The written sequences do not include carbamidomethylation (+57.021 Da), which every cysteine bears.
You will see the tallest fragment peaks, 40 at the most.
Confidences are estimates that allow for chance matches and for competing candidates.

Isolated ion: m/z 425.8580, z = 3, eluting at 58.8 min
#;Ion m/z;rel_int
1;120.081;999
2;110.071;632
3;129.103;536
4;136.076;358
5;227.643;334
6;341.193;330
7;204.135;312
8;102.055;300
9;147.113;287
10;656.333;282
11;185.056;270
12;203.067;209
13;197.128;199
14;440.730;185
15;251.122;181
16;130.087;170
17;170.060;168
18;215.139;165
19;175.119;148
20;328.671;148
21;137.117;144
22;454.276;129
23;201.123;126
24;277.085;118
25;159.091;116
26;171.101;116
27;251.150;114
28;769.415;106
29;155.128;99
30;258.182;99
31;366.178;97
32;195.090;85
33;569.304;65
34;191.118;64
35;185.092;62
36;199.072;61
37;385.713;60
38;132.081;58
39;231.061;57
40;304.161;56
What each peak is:
y1 +K	147.113
y2 +G	204.135
y3 +H	341.193
y3++	171.101
y4 +L	454.276
y4++	227.643
y5 +D	569.304
y6 +S	656.333
y6++	328.671
y7 +L	769.415
b2 +DD	231.061
y1-H2O	129.103
y1-NH3	130.087
y8-H2O++	440.730
a2	203.067
internal HG	195.090
internal LS	201.123
internal LH	251.150
internal M[+15.9949]E	277.085
internal DLH	366.178
imm(E)	102.055
imm(H)	110.071
Best hit: DDM[+15.9949]ELSDLHGK - high, 99%
PTMs: oxidation on M3 | Monoisotopic mass: 1274.5449 Da | Mass error: +5.7 ppm | Explained intensity: 59% | Bond coverage: 8 of 10 | Protein: Pyruvate dehydrogenase phosphatase regulatory subunit, mitochondrial (PDPR, Q8NCN5) | Position in protein: 869-879 | Taxon: Homo sapiens | Neutral mass: 1274.552 Da

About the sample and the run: The sample was obtained from Homo sapiens. The sample: material: formalin-fixed paraffin-embedded tumor tissue; clinical group: diffuse large B-cell lymphoma; mixed: patient tumor and super-SILAC cell line standard; extract: tryptic peptides, strong anion exchange fractionation. Proteolysis was carried out with trypsin. The technique used to fragment the peptides was HCD.